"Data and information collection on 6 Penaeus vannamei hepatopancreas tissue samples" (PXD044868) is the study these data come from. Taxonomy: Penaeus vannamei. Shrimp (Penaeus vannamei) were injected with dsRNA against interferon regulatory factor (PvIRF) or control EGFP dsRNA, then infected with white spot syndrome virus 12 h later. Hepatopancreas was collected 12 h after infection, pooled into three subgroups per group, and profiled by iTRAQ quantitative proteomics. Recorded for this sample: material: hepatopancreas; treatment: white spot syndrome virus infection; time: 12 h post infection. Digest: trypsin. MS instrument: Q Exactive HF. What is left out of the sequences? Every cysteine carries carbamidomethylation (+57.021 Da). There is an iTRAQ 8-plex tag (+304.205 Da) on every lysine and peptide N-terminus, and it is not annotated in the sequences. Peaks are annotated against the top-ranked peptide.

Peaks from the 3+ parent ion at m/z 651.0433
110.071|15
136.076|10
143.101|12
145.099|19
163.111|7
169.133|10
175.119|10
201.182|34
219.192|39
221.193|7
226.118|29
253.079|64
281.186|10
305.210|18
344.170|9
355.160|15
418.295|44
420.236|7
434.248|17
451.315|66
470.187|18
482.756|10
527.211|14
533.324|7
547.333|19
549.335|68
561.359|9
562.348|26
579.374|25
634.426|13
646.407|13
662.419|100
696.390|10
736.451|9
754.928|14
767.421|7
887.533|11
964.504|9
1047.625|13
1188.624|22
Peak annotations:
226.118 → int PQ
305.210 → cleaved tag
355.160 → int PQE
418.295 → b1
451.315 → y1
470.187 → int PQED
527.211 → int PQEDG
549.335 → b2
562.348 → y2-17
579.374 → y2
634.426 → a3
662.419 → b3
767.421 → y11^2
887.533 → b5
1188.624 → b8
Rank 1: LMLPQEDGLAQK
Probability: 0.99
PTMs: only the fixed ones
Elemental formula: C72[13C]14H147N21[15N]2O25S
Calculated mass: 1950.1070 Da
Intensity explained: 55%
Bond coverage: 7 of 11
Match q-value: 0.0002
Protein: Putative basement membrane-specific heparan sulfate proteoglycan core protein isoform X11 (C7M84_005268, A0A3R7SUV3)
Protein positions: 2233-2244